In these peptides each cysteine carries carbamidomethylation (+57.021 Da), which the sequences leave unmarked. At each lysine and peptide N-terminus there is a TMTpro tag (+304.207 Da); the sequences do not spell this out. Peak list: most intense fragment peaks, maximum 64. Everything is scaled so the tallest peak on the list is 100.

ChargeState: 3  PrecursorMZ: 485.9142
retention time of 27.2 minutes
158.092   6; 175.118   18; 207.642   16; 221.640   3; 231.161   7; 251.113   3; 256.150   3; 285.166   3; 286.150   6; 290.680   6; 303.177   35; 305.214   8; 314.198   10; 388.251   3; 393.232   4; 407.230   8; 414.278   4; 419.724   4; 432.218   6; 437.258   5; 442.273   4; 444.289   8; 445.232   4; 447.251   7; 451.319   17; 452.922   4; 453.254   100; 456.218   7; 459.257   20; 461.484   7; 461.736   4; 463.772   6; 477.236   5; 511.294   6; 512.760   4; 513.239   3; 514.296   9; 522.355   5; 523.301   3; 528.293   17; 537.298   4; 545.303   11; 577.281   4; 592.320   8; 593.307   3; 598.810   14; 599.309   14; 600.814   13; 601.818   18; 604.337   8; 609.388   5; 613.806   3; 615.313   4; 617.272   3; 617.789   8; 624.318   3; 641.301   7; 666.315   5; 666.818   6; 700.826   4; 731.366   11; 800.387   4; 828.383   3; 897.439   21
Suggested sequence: RPS(+79.97)GELEQR [99%]
Mods: phosphorylation on S3
Calculated monoisotopic mass: 1454.7203 Da
Intensity explained: 51%
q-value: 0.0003
Source protein: Outer dynein arm-docking complex subunit 4 (ODAD4, Q96NG3)
Position in protein: 614-622
Organism: Homo sapiens
Neutral mass: 1454.721 Da
Fragment matches: y1-NH3 = 158.09, y1 = 175.12, b1 2+ = 231.16, y2-H2O = 285.17, y2-NH3 = 286.15, y2 = 303.18, cleaved tag = 305.21, b3-H3PO4 2+ = 314.20, b5-H3PO4 2+ = 407.23, y3 = 432.22, p-H3PO4 3+ = 453.25, b5 2+ = 456.22, b6-H3PO4 2+ = 463.77, b6 2+ = 512.76, b7-H3PO4 2+ = 528.29, y4 = 545.30, b7 2+ = 577.28, b8-H3PO4 2+ = 592.32, y6 = 731.37, y7-H3PO4 = 800.39, y8-H3PO4 = 897.44

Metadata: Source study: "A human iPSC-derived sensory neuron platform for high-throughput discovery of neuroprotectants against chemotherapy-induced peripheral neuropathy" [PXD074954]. Sample from Homo sapiens. Sample details: run type: fraction series; extract: Fe-NTA phosphopeptide enrichment; fraction: 7. Cleaved with trypsin. MS2 spectra: HCD, acquired on Orbitrap Ascend.